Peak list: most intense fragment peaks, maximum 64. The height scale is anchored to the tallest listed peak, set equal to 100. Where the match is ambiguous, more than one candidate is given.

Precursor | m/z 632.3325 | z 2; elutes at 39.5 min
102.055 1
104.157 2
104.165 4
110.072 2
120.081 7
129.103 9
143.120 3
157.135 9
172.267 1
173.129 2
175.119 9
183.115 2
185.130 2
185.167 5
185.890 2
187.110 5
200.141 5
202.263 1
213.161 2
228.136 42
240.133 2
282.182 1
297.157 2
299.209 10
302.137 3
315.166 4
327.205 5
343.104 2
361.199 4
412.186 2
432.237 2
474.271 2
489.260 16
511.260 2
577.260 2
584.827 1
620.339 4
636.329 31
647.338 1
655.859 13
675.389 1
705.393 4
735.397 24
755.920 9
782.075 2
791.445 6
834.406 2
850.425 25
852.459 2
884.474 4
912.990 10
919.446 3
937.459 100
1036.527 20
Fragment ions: {"937.459": "y(8)", "228.136": "b(3)", "636.329": "y(5)", "850.425": "y(7)", "735.397": "y(6)", "1036.527": "y(9)", "489.260": "y(4)", "299.209": "a(4)", "175.119": "y(1)", "120.081": "imm(F)", "327.205": "b(4)", "185.167": "int(LV-CO)", "200.141": "a(3)", "187.110": "int(VS)", "361.199": "y(2)", "302.137": "int(VSD)", "919.446": "y(8)-H2O", "213.161": "int(LV)", "432.237": "y(3)"}
Ranking: {"GGLVSDVFGAWR": "99%"}
Molecular formula: C58H86N16O16; Mass error: +7.7 ppm; Intensity explained: 73%; Cleavages seen: 9 of 11; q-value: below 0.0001; Protein: Protein FixC (DEACI_2543, A0A8S0VXG4); Taxon: Acididesulfobacillus acetoxydans; Order not shown by the fragments: G1-L3

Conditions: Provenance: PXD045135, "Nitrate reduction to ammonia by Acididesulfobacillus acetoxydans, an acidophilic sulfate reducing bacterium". organism=Acididesulfobacillus acetoxydans. Recorded for this sample: strain: DSM 29876; material: cells; medium: anoxic basal medium with glycerol and yeast extract; time: mid-exponential phase; treatment: sulfate as electron acceptor (20 mM sulfate). Digestion was done with trypsin. Acquisition details: instrument Orbitrap Exploris 480, fragmentation HCD.